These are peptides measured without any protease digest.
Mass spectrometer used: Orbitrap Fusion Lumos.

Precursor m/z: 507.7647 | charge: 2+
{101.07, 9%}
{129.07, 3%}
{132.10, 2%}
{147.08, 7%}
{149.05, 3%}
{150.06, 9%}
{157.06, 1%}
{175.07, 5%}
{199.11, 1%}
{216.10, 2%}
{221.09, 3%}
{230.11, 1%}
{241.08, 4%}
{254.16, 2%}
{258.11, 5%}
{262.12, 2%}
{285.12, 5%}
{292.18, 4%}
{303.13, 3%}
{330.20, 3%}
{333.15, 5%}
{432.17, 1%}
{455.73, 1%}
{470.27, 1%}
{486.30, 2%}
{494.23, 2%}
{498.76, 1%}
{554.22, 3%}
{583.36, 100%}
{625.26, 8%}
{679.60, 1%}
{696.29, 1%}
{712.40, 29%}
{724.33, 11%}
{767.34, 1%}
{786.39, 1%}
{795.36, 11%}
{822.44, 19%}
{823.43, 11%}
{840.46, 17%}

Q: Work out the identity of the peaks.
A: y1 (132.10), y3 (330.20), y4 (486.30), y5 (583.36), y5(2+) (292.18), y6 (712.40), y7 (840.46), b2 (175.07), b3 (303.13), b4 (432.17), y7-H2O (822.44), y7-NH3 (823.43), y8-NH3(2+) (455.73), b2-H2O (157.06), b3-H2O (285.12), a2 (147.08), prec-H2O(2+) (498.76), int(PT) (199.11), int(SQ) (216.10), int(QE-CO) (230.11), int(PR) (254.16), int(QE) (258.11), Imm-Q (101.07)

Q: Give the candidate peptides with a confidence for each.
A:
- SSQEPRPTL: 99%

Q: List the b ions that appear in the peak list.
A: b2, b3 and b4.

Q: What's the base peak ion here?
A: m/z 583.36 corresponds to y5, i.e. the last 5 residues (PRPTL), charge 1+.

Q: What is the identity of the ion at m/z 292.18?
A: It is y5(2+) at m/z 292.18: the last 5 residues (PRPTL), charge 2+.